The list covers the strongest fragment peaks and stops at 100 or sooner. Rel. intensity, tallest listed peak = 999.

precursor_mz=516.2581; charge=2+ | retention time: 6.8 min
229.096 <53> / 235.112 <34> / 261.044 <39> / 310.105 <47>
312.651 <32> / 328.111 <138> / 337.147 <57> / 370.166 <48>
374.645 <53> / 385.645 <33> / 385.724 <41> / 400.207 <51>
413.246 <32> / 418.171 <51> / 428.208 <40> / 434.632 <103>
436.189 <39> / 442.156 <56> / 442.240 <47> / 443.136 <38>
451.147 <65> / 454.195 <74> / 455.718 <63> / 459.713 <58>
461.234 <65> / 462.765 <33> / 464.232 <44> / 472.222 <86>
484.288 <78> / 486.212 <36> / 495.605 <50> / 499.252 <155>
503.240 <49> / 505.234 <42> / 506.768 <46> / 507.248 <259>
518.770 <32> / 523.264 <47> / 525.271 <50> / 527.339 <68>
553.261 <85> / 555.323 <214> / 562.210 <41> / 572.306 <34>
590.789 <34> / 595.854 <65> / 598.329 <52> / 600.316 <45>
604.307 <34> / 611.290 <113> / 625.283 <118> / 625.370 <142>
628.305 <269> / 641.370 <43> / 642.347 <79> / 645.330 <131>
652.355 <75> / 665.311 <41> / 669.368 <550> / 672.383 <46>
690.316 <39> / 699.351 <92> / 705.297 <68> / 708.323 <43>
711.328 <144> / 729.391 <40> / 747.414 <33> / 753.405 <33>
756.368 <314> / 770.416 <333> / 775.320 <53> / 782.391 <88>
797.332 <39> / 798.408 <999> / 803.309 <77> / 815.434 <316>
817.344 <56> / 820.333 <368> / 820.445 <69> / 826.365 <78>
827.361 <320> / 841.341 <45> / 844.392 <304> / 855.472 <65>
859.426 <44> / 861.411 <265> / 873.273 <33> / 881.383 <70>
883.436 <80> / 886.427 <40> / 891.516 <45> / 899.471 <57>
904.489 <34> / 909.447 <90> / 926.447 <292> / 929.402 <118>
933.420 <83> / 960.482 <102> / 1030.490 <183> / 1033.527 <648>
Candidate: AVDRLNEQS
Estimated probability: 99%
Competing matches: nothing close
Modifications: none
Formula: C41H70N14O17
Calculated mass: 1030.5043 Da
Bonds covered: 6 of 8
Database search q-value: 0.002
Neutral mass: 1030.502 Da
Termini: one end was not made by the enzyme
Order not shown by the fragments: D3-R4, Q8-S9
Annotation: 442.240 is b4, 472.222 is y8-NH3 2+, 484.288 is int(VDRL), 507.248 is precursor-H2O 2+, 555.323 is b5, 641.370 is a6, 669.368 is b6, 770.416 is a7, 798.408 is b7, 844.392 is y7-NH3, 861.411 is y7, 909.447 is b8-NH3, 960.482 is y8

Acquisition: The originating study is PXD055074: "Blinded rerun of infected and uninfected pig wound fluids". Organism of origin: Sus scrofa domesticus. Sample conditions: material: wound fluid from dressing; time: 24 hours post infection (day 1); extract: endogenous peptides (30 kDa filtrate). Proteolytic enzyme: trypsin. Mass spectrometer used: timsTOF HT.